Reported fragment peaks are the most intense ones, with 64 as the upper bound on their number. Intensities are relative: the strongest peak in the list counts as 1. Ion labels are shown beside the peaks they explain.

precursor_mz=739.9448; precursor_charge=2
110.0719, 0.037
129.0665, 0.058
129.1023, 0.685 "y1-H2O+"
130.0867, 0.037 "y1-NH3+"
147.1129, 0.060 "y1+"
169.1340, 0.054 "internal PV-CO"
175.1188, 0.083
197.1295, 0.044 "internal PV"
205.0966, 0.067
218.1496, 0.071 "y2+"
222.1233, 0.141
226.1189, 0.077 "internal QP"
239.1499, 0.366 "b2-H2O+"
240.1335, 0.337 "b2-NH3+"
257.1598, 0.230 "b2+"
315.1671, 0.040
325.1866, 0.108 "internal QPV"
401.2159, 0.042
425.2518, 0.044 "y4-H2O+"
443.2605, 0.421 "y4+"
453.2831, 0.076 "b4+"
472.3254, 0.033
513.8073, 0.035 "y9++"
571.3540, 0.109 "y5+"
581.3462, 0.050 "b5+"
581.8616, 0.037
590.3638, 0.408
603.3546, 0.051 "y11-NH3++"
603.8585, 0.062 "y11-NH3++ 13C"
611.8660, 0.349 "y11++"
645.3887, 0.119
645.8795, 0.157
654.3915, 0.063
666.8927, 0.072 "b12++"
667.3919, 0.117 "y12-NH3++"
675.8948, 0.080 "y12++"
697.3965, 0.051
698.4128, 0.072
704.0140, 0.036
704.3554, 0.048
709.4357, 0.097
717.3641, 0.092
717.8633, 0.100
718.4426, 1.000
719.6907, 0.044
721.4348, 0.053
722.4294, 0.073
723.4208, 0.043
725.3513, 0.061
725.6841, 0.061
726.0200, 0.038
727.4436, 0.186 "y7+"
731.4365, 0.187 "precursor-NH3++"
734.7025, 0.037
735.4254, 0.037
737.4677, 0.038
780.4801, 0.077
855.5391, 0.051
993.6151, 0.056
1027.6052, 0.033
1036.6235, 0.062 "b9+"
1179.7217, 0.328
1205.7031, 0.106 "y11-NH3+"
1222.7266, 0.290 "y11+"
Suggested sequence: KQPVQK[Carbamyl]GVKPQAK - confident
Calculated monoisotopic mass: 1477.8729 Da | Precursor mass error: +1.5 ppm | Share of listed intensity explained: 53% | Backbone bonds with an ion: 9 of 12 | Species: Homo sapiens | Measured neutral mass: 1477.875 Da

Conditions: The sample originates from Homo sapiens. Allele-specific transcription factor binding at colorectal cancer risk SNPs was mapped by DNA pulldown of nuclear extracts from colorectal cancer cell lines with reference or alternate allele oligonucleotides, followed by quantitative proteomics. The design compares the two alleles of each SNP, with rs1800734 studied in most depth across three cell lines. Proteins were proteolysed with trypsin. Fragmentation method: HCD.